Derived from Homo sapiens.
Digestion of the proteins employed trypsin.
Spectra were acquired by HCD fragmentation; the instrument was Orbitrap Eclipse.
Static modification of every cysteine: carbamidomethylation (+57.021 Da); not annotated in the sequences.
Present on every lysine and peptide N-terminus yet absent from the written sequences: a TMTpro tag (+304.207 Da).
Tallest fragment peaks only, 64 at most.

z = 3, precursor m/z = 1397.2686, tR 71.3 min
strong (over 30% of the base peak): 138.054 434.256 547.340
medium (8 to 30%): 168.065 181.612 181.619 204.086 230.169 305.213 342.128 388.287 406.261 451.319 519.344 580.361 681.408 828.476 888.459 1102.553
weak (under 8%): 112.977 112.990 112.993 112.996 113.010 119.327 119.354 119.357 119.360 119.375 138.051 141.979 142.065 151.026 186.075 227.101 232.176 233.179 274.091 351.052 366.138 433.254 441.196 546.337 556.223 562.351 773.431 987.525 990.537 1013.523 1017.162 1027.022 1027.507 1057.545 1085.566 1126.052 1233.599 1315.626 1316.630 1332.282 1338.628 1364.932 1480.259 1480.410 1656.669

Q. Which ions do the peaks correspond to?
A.
ion	m/z
y1	451.319
y2	580.361
y3	681.408
y4	828.476
y6	1057.545
y8	1315.626
b1	434.256
b2	547.340
b4	773.431
b5	888.459
b6	987.525
b7	1102.553
b8	1233.599
b12^2	1027.022
y2-H2O	562.351
b14-H3PO4^2	1126.052
a1	406.261
a2	519.344
int. PE	227.101
int. PED	342.128
int. PEDV	441.196
int. PEDVD	556.223
whole tag	305.213

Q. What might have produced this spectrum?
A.
1. EIPEDVDMEEEKES[+79.9663]EDS[+79.9663]DEENDFTEK | 99%

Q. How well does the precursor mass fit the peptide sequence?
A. The m/z should be 1397.2686 in theory, so the error is 0.0 ppm.